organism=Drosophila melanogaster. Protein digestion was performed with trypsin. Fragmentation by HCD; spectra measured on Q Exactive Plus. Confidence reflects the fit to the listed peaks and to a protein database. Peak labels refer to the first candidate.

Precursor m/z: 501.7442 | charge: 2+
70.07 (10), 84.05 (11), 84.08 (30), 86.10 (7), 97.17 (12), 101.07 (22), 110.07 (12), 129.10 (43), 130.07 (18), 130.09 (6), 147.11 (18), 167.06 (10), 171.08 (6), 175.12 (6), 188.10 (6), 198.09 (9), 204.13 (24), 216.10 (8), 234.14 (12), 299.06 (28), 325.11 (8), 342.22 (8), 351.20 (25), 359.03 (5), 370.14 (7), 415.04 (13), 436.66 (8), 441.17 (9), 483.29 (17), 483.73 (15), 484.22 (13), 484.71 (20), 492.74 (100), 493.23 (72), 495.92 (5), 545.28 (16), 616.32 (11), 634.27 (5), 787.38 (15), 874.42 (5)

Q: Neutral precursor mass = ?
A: With 1.00728 as the proton mass, (m/z − 1.00728) × 2 = 1001.474 Da.

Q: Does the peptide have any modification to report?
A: No, nothing to report.

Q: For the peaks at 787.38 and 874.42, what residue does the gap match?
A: The difference is 87.04, which corresponds to serine (S), residue mass 87.03.

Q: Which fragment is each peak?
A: 147.11 (y(1)), 204.13 (y(2)), 351.20 (y(3)), 545.28 (y(5)), 616.32 (y(6)), 787.38 (y(8)), 874.42 (y(9)), 216.10 (b(2)), 129.10 (y(1)-H2O), 130.09 (y(1)-NH3), 198.09 (b(2)-H2O), 370.14 (b(4)-NH3), 441.17 (b(5)-NH3), 634.27 (b(7)-H2O), 101.07 (a(1)), 188.10 (a(2)), 492.74 (precursor-H2O++), 493.23 (precursor-NH3++), 84.05 (immonium Q-NH3), 84.08 (immonium K-NH3), 110.07 (immonium H)

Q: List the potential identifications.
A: QSGNAGHFGK - 90%